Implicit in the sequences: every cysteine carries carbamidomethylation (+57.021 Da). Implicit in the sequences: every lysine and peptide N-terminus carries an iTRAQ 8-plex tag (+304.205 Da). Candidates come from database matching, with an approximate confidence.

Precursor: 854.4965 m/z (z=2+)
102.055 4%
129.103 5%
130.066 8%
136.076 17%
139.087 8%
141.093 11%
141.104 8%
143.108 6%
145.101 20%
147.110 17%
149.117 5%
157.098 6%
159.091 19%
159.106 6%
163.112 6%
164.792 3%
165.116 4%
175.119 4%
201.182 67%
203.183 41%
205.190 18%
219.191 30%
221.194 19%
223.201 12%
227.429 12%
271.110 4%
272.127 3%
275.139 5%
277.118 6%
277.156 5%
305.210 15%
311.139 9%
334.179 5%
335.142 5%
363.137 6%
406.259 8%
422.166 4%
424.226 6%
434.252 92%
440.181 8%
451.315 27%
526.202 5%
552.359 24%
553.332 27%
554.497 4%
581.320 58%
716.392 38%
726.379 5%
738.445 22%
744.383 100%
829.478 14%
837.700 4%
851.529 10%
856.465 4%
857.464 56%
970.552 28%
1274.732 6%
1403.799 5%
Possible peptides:
1) EFYILWTK, 0.99
Molecular formula: C70[13C]14H126N16[15N]2O19
Theoretical neutral mass: 1706.9857 Da
Bond coverage: 7 of 7
Measured neutral mass: 1706.978 Da
Residues the ladder does not order: none
Fragment matches: 102.055 -> immonium E, 136.076 -> immonium Y, 159.091 -> immonium W, 305.210 -> cleaved tag, 311.139 -> internal-FY, 406.259 -> a1, 434.252 -> b1, 451.315 -> y1, 552.359 -> y2, 553.332 -> a2, 581.320 -> b2, 716.392 -> a3, 726.379 -> b3-H2O, 738.445 -> y3, 744.383 -> b3, 851.529 -> y4, 857.464 -> b4, 970.552 -> b5, 1274.732 -> y7

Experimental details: In terms of species, the sample is from Capra hircus. Experimental condition: strain: Anhui white goat; material: ovary; itraq mix: prepubertal and pubertal ovaries. The protease used was trypsin. Measurements were performed with Q Exactive HF as the instrument.